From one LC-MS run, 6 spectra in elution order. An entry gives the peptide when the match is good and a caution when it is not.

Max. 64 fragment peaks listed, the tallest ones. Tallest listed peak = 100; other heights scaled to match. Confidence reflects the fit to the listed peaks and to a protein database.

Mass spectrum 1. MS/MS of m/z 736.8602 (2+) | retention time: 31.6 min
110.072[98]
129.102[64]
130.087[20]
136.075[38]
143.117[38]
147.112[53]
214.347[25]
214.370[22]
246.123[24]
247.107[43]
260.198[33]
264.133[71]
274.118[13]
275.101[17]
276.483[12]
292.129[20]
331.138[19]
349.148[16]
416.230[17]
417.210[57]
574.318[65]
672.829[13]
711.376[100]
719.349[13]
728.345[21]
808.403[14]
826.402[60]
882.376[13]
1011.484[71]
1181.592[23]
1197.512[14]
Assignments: 147.112 [y1], 260.198 [y2], 574.318 [y5], 711.376 [y6], 826.402 [y7], 1011.484 [y9], 1181.592 [y11], 672.829 [y12²⁺], 292.129 [b2], 349.148 [b3], 129.102 [y1-H2O], 130.087 [y1-NH3], 274.118 [b2-H2O], 275.101 [b2-NH3], 331.138 [b3-H2O], 882.376 [b8-NH3], 264.133 [a2], 728.345 [parent-NH3²⁺], 110.072 [imm. H], 136.075 [imm. Y]
Likeliest peptide: QYGIGQN[Deamidated]HGQEIK
Estimated probability: 0.95
Modified residues: deamidation on N7
Mass error: +0.2 ppm
Matched intensity: 75%
Cleavages seen: 9 of 12
Observed mass: 1471.706 Da
Residues the ladder does not order: G5-Q6, G9-E11

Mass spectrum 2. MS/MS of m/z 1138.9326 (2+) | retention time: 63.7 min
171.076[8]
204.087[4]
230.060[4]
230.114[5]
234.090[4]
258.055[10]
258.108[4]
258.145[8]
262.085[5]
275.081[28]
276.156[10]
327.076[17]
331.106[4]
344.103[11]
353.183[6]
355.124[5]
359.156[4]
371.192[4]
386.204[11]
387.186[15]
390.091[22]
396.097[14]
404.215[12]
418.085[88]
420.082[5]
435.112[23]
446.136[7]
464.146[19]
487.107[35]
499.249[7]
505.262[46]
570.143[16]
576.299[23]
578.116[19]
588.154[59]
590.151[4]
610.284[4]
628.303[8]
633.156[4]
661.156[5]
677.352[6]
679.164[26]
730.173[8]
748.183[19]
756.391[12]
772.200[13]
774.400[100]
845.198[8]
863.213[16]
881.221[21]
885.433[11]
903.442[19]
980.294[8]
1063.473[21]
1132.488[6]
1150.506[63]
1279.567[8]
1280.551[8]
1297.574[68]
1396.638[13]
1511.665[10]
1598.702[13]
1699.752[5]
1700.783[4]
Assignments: 276.156 [y2], 404.215 [y3], 505.262 [y4], 576.299 [y5], 677.352 [y6], 774.400 [y7], 903.442 [y8], 1063.473 [y9], 1150.506 [y10], 1297.574 [y11], 1396.638 [y12], 1511.665 [y13], 1598.702 [y14], 1699.752 [y15], 258.055 [b3], 418.085 [b4], 578.116 [b5], 679.164 [b6], 881.221 [b8], 980.294 [b9], 258.145 [y2-H2O], 386.204 [y3-H2O], 387.186 [y3-NH3], 756.391 [y7-H2O], 885.433 [y8-H2O], 1132.488 [y10-H2O], 1279.567 [y11-H2O], 1280.551 [y11-NH3], 661.156 [b6-H2O], 748.183 [b7-H2O], 863.213 [b8-H2O], 230.060 [a3], 390.091 [a4], 230.114 [TQ internal], 234.090 [C[Carbamidomethyl]T-CO internal], 258.108 [QE internal], 262.085 [C[Carbamidomethyl]T internal], 275.081 [GGC[Carbamidomethyl] internal], 359.156 [TQE internal], 371.192 [PTAT internal], 435.112 [GGC[Carbamidomethyl]C[Carbamidomethyl] internal], 464.146 [C[Carbamidomethyl]TSD internal], 499.249 [PTATQ internal]
Likeliest peptide: C[Pyro-carbamidomethyl]GGC[Carbamidomethyl]C[Carbamidomethyl]TSDVFSC[Carbamidomethyl]EPTATQEK
Estimated probability: 0.70
Observed mass: 2275.851 Da

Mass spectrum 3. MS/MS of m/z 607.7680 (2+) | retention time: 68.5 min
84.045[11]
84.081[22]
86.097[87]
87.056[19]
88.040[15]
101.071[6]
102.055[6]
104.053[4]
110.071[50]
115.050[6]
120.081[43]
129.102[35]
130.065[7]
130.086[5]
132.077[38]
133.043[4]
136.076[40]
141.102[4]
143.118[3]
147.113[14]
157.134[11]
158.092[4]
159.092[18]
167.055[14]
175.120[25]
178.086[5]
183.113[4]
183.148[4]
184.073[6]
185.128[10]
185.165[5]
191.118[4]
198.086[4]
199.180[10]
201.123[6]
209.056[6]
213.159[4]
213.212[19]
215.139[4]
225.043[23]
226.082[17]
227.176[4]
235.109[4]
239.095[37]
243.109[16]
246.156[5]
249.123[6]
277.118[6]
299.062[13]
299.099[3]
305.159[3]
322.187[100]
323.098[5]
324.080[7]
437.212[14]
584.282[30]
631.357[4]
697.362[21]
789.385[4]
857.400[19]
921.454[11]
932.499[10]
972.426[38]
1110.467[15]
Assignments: 175.120 [y1], 322.187 [y2], 437.212 [y3], 584.282 [y4], 697.362 [y5], 857.400 [y6], 972.426 [y7], 243.109 [b2], 158.092 [y1-NH3], 305.159 [y2-NH3], 226.082 [b2-NH3], 87.056 [a1], 84.045 [imm. Q-NH3], 86.097 [imm. L/I], 88.040 [imm. D], 101.071 [imm. Q], 120.081 [imm. F], 133.043 [imm. C(cam)]
Likeliest peptide: NQDC[Carbamidomethyl]IFDFR
Estimated probability: 0.99
Modified residues: carbamidomethylation on C4
Mass error: +2.3 ppm
Matched intensity: 48%
Cleavages seen: 7 of 8
Observed mass: 1213.521 Da
Peptide ends: one end was not made by the enzyme
Residues the ladder does not order: N1-Q2

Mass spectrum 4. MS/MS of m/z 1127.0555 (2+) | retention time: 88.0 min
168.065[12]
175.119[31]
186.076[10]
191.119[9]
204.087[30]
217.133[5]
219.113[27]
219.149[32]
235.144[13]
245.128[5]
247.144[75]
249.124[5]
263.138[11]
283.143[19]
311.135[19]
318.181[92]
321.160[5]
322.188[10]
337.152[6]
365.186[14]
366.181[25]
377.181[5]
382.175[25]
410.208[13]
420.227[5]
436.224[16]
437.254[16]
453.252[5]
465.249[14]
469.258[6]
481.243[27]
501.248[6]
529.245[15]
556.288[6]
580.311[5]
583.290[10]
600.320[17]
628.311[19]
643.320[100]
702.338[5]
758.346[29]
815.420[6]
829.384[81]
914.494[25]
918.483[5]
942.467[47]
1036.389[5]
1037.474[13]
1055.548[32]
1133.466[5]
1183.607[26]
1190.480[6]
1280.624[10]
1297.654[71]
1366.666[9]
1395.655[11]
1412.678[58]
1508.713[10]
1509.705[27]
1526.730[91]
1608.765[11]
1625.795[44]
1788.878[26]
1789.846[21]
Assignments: 175.119 [y1], 322.188 [y2], 469.258 [y3], 556.288 [y4], 643.320 [y5], 758.346 [y6], 829.384 [y7], 942.467 [y8], 1055.548 [y9], 1183.607 [y10], 1297.654 [y11], 1412.678 [y12], 1526.730 [y13], 1625.795 [y14], 247.144 [b2], 318.181 [b3], 465.249 [b4], 628.311 [b5], 1280.624 [y11-NH3], 1395.655 [y12-NH3], 1508.713 [y13-H2O], 1509.705 [y13-NH3], 1608.765 [y14-NH3], 219.149 [a2], 437.254 [a4], 600.320 [a5], 191.119 [FA-CO internal], 219.113 [FA internal], 235.144 [YV-CO internal], 263.138 [YV internal], 366.181 [FAF internal], 377.181 [YVN internal], 382.175 [AFY internal], 410.208 [FYV internal], 481.243 [AFYV internal], 529.245 [FAFY internal]
Likeliest peptide: VFAFYVNN[Deamidated]NQLIADSSFFR
Estimated probability: 0.98
Modified residues: deamidation on N8
Mass error: +2.8 ppm
Matched intensity: 79%
Cleavages seen: 17 of 18
Observed mass: 2252.096 Da
Residues the ladder does not order: V1-F2

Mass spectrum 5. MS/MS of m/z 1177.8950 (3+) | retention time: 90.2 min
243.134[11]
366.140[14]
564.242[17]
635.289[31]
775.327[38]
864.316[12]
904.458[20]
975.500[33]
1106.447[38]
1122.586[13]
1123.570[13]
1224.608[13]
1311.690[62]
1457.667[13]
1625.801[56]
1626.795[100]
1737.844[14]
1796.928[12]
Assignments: 564.242 [y4], 635.289 [y5], 904.458 [y8], 975.500 [y9], 1625.801 [y15], 864.316 [b8], 1106.447 [b10], 243.134 [LE internal], 1626.795 [y15+i]
Likeliest peptide: M[Oxidation]PVSDC[Carbamidomethyl]SALELSNEIIQPASFTFAGLVAC[Carbamidomethyl]QEK at M+3
Estimated probability: 0.50
Alternative assignments: M[Oxidation]PVSDC[Carbamidomethyl]SALELSNEIIQ[Deamidated]PASFTFAGLVAC[Carbamidomethyl]QEK at M+2 [0.05]
A deamidated peptide is hard to tell from a heavier isotope of the unmodified one.
Observed mass: 3530.663 Da (M+3 peak)

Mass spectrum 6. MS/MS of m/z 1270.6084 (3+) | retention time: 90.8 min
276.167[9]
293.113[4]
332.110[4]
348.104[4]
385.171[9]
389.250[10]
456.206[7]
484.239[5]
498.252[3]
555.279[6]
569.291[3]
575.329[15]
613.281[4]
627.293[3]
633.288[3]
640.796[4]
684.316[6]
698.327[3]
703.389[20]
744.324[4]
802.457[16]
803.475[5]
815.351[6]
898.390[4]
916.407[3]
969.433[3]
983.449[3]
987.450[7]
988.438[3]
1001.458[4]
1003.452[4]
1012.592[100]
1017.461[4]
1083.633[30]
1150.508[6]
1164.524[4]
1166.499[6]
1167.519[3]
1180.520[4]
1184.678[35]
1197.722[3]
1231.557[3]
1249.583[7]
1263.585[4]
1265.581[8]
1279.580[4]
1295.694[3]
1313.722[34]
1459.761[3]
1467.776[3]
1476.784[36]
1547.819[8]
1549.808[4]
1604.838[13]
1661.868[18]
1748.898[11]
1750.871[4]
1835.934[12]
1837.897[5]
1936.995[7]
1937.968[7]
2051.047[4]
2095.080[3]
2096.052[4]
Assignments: 276.167 [y2], 389.250 [y3], 575.329 [y4], 703.389 [y5], 802.457 [y6], 1012.592 [y8], 1083.633 [y9], 1184.678 [y10], 1313.722 [y11], 1476.784 [y12], 1547.819 [y13], 1604.838 [y14], 1661.868 [y15], 1748.898 [y16], 1835.934 [y17], 1936.995 [y18], 456.206 [b5], 569.291 [b6], 1001.458 [b10], 1164.524 [b11], 1263.585 [b12], 1459.761 [y12-NH3], 983.449 [b10-H2O], 293.113 [YE internal], 385.171 [PSAE internal], 498.252 [PSAEI internal]
Likeliest peptide: APSAEIEMTAYVM[Oxidation]MSMLTSSGGAYETAPIVQWLTR at M+1
Estimated probability: 0.35
Alternative assignments: APSAEIEMTAYVMM[Oxidation]SMLTSSGGAYETAPIVQWLTR at M+1 [0.35]; APSAEIEMTAYVMMSM[Oxidation]LTSSGGAYETAPIVQWLTR at M+1 [0.30]
Too few site-determining ions to place the modification firmly.
Observed mass: 3808.803 Da (M+1 peak)

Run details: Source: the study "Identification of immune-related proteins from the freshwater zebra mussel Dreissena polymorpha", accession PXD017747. Sample species: Dreissena polymorpha. Protease for the digest: trypsin. What were the spectra measured on? Q Exactive HF.